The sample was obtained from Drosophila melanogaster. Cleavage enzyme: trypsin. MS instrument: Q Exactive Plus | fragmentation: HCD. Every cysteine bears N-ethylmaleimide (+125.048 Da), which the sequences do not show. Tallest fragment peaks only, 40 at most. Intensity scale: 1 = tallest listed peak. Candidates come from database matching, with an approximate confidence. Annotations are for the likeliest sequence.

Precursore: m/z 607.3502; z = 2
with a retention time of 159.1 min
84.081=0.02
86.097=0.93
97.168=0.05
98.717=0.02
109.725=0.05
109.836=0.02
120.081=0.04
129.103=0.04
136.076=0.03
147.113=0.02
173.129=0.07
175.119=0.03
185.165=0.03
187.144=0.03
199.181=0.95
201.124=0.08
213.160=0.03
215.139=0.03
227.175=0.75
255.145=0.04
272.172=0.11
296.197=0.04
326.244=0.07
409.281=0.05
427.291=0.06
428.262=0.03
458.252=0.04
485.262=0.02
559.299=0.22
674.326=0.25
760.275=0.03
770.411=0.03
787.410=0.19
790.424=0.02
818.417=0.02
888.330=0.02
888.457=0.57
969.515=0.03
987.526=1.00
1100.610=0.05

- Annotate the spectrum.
  175.119: y1 +R, 272.172: y2 +P, 458.252: y3 +W, 559.299: y4 +T, 674.326: y5 +D, 787.410: y6 +I, 888.457: y7 +T, 987.526: y8 +V, 1100.610: y9 +I, 227.175: b2 +II, 326.244: b3 +V, 427.291: b4 +T, 255.145: y2-NH3, 969.515: y8-H2O, 485.262: y8-H2O++, 409.281: b4-H2O, 199.181: a2, 173.129: VT-CO internal, 185.165: IV-CO internal, 187.144: TI-CO internal, 201.124: VT internal, 213.160: IV internal, 215.139: TI internal, 86.097: L/I immonium

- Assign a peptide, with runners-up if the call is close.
    IIVTIDTWPR 0.99

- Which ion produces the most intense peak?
  m/z 987.526 corresponds to y8, i.e. the last 8 residues (VTIDTWPR), charge 1+.

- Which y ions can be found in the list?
  y1, y2, y3, y4, y5, y6, y7, y8 and y9.